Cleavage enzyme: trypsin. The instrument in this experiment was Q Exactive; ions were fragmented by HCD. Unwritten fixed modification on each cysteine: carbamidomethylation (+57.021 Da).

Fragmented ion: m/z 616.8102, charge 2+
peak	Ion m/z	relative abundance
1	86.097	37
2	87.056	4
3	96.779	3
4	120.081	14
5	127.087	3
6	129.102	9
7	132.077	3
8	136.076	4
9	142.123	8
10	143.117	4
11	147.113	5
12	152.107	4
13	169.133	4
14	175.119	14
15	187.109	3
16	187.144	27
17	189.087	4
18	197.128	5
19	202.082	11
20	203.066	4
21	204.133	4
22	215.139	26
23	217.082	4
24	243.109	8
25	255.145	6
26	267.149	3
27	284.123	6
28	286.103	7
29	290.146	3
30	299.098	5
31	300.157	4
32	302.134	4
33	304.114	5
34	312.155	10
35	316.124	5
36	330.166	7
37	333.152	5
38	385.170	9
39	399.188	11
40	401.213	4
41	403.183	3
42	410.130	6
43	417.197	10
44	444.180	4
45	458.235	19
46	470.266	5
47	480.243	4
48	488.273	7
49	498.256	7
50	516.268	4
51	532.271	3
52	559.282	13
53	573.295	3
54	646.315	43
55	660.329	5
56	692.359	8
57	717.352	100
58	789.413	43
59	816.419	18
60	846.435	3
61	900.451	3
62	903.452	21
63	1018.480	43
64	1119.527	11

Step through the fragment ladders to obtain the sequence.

Converting the precursor at m/z 616.8102 (2+) to neutral mass gives 1231.606 Da.

The y-ion series, read from the C-terminus, with a start of 19.018 (water plus a proton):
y1 175.119: +156.101 = R
y3 401.213: +226.094 = a gap, perhaps E + P
y4 458.235: +57.022 = G
y5 559.282: +101.047 = T
y6 646.315: +87.033 = S
y7 717.352: +71.037 = A
y8 816.419: +99.067 = V
y9 903.452: +87.033 = S
y10 1018.480: +115.028 = D
y11 1119.527: +101.047 = T
Mass difference, last y ion to MH+: 113.09 = L/I

b ions in order from the N-terminus, measured from a proton (1.007):
b2 215.139: +214.132 = a gap, perhaps L/I + T
b3 330.166: +115.027 = D
b4 417.197: +87.031 = S
b5 516.268: +99.071 = V

Result: LTDSVASTG{226.094}R, incomplete where a mass is shown. Read L as L or I.

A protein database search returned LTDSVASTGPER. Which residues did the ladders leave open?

226.094 Da is PE, whose residues add up to 226.095.
The peptide's calculated mass is 1231.604 Da.

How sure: 0.99
Assigned peaks: {"imm L/I": 86.097, "y1": 175.119, "int SV": 187.109, "a2": 187.144, "int ST": 189.087, "b2-H2O": 197.128, "int DS": 203.066, "b2": 215.139, "int TD": 217.082, "int GPE": 284.123, "int TDS-H2O": 286.103, "int DSV": 302.134, "int TDS": 304.114, "b3-H2O": 312.155, "b3": 330.166, "int TGPE": 385.170, "b4-H2O": 399.188, "y3": 401.213, "int TDSV": 403.183, "b4": 417.197, "y4": 458.235, "a5": 488.273, "b5-H2O": 498.256, "b5": 516.268, "y5": 559.282, "y6": 646.315, "y7": 717.352, "y8": 816.419, "y9": 903.452, "y10": 1018.480, "y11": 1119.527}